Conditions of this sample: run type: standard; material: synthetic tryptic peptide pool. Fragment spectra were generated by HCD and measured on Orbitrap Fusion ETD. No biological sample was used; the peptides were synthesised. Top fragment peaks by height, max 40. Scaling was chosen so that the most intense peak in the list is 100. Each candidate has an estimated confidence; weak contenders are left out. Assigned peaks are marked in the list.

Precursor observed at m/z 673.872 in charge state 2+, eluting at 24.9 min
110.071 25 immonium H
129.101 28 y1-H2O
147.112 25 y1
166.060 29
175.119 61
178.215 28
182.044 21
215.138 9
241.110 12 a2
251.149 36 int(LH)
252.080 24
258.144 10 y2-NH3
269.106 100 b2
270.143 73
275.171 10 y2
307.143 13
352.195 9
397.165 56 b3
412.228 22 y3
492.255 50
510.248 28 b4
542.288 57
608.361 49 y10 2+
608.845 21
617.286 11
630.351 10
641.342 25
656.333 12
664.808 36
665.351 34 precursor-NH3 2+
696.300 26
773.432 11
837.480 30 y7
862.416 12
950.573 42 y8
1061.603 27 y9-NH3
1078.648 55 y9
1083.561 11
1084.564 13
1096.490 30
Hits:
1. MHQLLQALHQK - 99%
Share of listed intensity explained: 50%; Cleavages seen: 7 of 10; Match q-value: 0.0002; Order not shown by the fragments: L5-L8